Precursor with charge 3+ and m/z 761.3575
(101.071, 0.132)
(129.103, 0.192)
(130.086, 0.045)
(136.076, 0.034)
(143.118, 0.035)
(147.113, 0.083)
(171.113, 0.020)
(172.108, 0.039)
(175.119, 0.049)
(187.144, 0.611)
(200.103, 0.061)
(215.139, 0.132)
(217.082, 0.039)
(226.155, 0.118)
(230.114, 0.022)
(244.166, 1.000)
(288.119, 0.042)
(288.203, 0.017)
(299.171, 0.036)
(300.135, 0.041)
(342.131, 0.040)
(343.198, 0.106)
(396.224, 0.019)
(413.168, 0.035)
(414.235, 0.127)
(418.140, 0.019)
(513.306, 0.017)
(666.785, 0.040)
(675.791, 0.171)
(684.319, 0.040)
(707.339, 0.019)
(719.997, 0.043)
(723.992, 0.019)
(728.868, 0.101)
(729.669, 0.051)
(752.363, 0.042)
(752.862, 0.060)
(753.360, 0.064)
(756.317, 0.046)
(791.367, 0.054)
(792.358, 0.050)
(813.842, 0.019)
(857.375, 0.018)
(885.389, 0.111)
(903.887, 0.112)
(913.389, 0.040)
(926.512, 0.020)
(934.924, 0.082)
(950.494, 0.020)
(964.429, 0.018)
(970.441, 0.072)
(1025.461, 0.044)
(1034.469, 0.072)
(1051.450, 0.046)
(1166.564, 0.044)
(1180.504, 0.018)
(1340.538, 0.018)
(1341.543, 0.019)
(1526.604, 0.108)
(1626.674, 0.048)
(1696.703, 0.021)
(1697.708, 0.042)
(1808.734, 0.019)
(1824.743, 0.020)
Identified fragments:
- immonium Q, 101.071
- y1-H2O, 129.103
- y1-NH3, 130.086
- internal-AV-CO, 143.118
- y1, 147.113
- internal-AV, 171.113
- internal-QA-CO, 172.108
- a2, 187.144
- internal-QA, 200.103
- b2, 215.139
- internal-SE, 217.082
- y2-H2O, 226.155
- y2, 244.166
- internal-QAV, 299.171
- b3, 343.198
- b4-H2O, 396.224
- b4, 414.235
- internal-C(cam)EQ, 418.140
- b5, 513.306
- y14++, 792.358
- y16++, 885.389
- y17++, 934.924
- y9, 950.494
- y18++, 970.441
- y19-H2O++, 1025.461
- y19++, 1034.469
- y11, 1166.564
Proposed peptides:
  TIQAVGEC(cam)EQSESSAFKADPK (90%)
Protein's organism: Homo sapiens | Measured neutral mass: 2281.051 Da | Residues the ladder does not order: T1-I2, G6-E7, C8-Q10, S11-E12, S13-D19

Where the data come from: Organism(s): Homo sapiens. Experimental condition: strain: K562; material: nuclear fraction; extract: total protein; method: nanoLC-MS/MS Q Exactive Plus, data-dependent. Peptides were generated by digestion with trypsin. Tandem mass spectra were obtained by HCD.